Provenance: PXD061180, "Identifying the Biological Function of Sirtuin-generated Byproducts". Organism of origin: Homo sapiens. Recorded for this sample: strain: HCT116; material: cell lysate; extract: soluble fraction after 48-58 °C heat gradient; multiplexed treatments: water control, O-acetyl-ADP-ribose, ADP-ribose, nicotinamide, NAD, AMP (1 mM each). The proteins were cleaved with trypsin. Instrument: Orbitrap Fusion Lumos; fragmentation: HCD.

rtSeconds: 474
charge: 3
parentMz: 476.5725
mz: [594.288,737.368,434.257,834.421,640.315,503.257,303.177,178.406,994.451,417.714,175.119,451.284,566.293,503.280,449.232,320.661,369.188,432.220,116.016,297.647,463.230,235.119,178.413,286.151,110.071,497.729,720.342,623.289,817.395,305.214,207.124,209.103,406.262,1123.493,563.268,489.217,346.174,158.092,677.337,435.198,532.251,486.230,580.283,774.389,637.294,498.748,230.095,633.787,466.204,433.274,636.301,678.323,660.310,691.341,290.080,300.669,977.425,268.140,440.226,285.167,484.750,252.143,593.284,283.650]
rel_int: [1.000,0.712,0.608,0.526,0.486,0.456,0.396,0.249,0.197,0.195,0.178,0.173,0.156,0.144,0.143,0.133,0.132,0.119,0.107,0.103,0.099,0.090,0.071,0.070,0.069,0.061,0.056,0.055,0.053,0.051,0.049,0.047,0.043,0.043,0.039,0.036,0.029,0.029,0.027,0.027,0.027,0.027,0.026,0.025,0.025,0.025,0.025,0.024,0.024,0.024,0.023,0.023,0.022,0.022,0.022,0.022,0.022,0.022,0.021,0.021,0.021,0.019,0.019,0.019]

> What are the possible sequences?
[TMTpro]-EC[Carbamidomethyl]PPHAEQR
Assignment confidence: firm, 99%

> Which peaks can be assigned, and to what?
b2 594.29; y6 737.37; b1 434.26; y7 834.42; y5 640.32; y4 503.26; y2 303.18; y8 994.45; y7 2+ 417.71; y1 175.12; a2 566.29; y5 2+ 320.66; y6 2+ 369.19; y3 432.22; b5 2+ 463.23; int. PH 235.12; y2-NH3 286.15; imm. H 110.07; y8 2+ 497.73; y6-NH3 720.34; y5-NH3 623.29; y7-NH3 817.40; whole tag 305.21; int. PH-CO 207.12; int. HA 209.10; a1 406.26; b7 2+ 563.27; y8-NH3 2+ 489.22; y1-NH3 158.09; int. PHAE 435.20; int. PPHAE 532.25; y4-NH3 486.23; b6 2+ 498.75; int. HAEQ 466.20; int. PPHAEQ 660.31; b3 691.34; y8-NH3 977.43; y2-H2O 285.17

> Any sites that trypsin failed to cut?
It has none.